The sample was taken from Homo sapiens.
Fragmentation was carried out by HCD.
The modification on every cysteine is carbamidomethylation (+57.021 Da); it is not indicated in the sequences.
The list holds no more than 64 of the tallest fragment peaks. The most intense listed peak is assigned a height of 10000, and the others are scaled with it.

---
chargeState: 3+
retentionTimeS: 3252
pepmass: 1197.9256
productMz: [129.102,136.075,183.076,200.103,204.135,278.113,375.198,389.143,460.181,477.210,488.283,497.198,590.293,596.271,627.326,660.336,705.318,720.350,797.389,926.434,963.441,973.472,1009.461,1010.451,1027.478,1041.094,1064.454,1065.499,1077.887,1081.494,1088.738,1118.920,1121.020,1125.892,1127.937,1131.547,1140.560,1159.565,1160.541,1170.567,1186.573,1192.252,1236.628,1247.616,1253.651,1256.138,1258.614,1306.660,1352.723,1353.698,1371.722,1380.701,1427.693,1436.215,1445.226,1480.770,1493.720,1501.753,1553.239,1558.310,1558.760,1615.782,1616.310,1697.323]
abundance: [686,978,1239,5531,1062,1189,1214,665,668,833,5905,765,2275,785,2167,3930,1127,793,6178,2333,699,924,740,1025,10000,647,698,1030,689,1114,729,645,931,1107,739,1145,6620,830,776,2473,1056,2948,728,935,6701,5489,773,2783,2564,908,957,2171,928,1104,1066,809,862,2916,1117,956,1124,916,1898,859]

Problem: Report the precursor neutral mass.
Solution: 3590.755 Da, found by subtracting 1.00728 from the m/z and multiplying the difference by 3.

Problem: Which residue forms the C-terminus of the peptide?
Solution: Lysine, symbol K.

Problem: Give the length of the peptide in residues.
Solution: Number of residues: 32.

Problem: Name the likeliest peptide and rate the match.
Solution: AQYNLDQFTPVKIEGYEDQVLITEHGDLGNGK
Estimated confidence: confident

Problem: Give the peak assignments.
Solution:
m/z 204.135: y2
m/z 375.198: y4
m/z 488.283: y5
m/z 660.336: y7
m/z 797.389: y8
m/z 926.434: y9
m/z 1027.478: y10
m/z 1140.560: y11
m/z 1253.651: y12
m/z 627.326: y12^2
m/z 1352.723: y13
m/z 1480.770: y14
m/z 1256.138: y23^2
m/z 1306.660: y24^2
m/z 1501.753: y27^2
m/z 200.103: b2
m/z 477.210: b4
m/z 590.293: b5
m/z 705.318: b6
m/z 1081.494: b9
m/z 129.102: y1-18
m/z 1009.461: y10-18
m/z 1010.451: y10-17
m/z 1236.628: y12-17
m/z 1247.616: y23-17^2
m/z 183.076: b2-17
m/z 460.181: b4-17
m/z 1064.454: b9-17
m/z 1160.541: b10-18
m/z 1192.252: precursor-17^3
m/z 278.113: int. YN
m/z 136.075: immonium Y

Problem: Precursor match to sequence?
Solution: The theoretical value, m/z 1197.9249, yields a relative error of +0.6 ppm.

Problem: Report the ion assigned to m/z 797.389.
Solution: The ion observed at m/z 797.389 is y8. It represents the last 8 residues (HGDLGNGK), charge 1+.

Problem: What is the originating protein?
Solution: F-actin-capping protein subunit alpha-2 (CAPZA2, P47755), residues 55 to 86.

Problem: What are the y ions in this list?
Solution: y2, y4, y5, y7, y8, y9, y10, y11, y12, y13, y14, y23, y24 and y27.